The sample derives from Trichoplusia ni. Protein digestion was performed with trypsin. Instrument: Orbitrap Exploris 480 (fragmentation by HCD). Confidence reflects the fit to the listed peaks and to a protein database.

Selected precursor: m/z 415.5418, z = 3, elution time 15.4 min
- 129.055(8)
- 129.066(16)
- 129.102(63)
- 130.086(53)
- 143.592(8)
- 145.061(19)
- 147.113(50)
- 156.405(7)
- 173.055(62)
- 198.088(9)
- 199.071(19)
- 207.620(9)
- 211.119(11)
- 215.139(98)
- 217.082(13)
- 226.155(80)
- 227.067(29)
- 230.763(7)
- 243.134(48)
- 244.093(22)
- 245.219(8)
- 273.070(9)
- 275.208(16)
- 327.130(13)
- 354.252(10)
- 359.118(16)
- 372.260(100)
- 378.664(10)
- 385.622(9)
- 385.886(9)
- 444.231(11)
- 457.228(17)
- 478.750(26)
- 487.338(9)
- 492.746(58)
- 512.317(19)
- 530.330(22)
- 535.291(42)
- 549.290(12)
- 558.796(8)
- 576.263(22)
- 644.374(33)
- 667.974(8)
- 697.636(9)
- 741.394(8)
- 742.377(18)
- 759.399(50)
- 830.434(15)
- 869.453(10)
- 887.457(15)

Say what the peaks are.
129.066: int GA
129.102: y1-H2O
130.086: y1-NH3
145.061: int DG-CO
147.113: y1
173.055: int DG
215.139: a2
226.155: int PK
243.134: b2
244.093: int DGA
275.208: y2
354.252: y3-H2O
359.118: int DGAD
372.260: y3
444.231: y9++
492.746: y10-H2O++
512.317: y5-H2O
530.330: y5
644.374: y6
741.394: y7-H2O
742.377: y7-NH3
759.399: y7
830.434: y8
869.453: y9-H2O
887.457: y9

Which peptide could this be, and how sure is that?
LEDGADNGTPKK
Certainty: high
Other possibilities: none

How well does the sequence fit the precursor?
The m/z calculates to 415.5421, so the error is -0.7 ppm.